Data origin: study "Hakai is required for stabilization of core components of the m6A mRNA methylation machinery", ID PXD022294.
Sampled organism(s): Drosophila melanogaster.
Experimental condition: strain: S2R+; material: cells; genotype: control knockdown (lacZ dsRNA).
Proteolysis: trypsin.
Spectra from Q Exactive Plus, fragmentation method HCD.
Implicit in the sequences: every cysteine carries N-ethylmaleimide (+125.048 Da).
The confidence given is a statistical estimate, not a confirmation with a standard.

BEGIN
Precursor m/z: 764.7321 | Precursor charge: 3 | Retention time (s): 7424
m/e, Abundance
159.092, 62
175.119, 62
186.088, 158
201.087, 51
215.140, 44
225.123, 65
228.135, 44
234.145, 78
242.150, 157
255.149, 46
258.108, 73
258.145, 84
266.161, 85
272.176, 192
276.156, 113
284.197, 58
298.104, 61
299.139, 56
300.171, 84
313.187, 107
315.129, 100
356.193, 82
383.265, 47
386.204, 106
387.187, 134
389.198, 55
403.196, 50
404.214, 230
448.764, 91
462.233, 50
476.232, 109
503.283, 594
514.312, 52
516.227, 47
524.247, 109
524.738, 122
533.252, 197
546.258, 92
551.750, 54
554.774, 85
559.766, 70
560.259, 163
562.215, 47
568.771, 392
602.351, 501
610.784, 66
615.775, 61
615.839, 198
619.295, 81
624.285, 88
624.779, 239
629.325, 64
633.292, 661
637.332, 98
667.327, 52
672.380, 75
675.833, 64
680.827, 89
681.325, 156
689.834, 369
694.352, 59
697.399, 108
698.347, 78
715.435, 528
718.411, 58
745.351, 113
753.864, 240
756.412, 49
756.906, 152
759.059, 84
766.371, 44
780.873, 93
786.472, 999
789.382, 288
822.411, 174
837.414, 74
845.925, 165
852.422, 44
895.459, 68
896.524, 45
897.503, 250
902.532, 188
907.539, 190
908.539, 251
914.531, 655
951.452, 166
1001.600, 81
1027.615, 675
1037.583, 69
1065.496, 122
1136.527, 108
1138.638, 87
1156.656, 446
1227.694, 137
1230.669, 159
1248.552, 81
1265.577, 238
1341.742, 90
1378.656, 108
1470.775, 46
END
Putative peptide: HKEELGQENAELQALVVQEK
Match confidence: 0.99
Modifications: none | Molecular formula: C98H162N28O35 | Mass error: -0.6 ppm | Taxon: Drosophila melanogaster | Measured neutral mass: 2291.174 Da | Order not shown by the fragments: H1-K2, E19-K20
Assignments: 186.088 GQ internal, 201.087 AE internal, 228.135 VQ internal, 242.150 LQ internal, 258.108 QE internal, 258.145 y2-H2O, 266.161 b2, 276.156 y2, 284.197 ALV internal, 313.187 LQA internal, 315.129 GQE internal, 383.265 ALVV internal, 386.204 y3-H2O, 387.187 y3-NH3, 403.196 b7-NH3++, 404.214 y3, 448.764 y8-H2O++, 476.232 b8++, 503.283 y4, 514.312 y9++, 524.247 b4, 524.738 b9-NH3++, 533.252 b9++, 559.766 b10-H2O++, 560.259 b10-NH3++, 568.771 b10++, 602.351 y5, 624.285 b11-H2O++, 624.779 b11-NH3++, 633.292 b11++, 637.332 b5, 680.827 b12-H2O++, 681.325 b12-NH3++, 689.834 b12++, 694.352 b6, 715.435 y6, 745.351 b13-NH3++, 753.864 b13++, 759.059 parent-NH3+++, 780.873 b14-NH3++, 786.472 y7, 789.382 b14++, 822.411 b7, 837.414 b15-NH3++, 845.925 b15++, 895.459 b16++, 896.524 y8-H2O, 897.503 y8-NH3, 914.531 y8, 951.452 b8, 1027.615 y9, 1065.496 b9, 1136.527 b10, 1138.638 y10-H2O, 1156.656 y10, 1227.694 y11, 1248.552 b11-NH3, 1265.577 b11, 1341.742 y12, 1378.656 b12, 1470.775 y13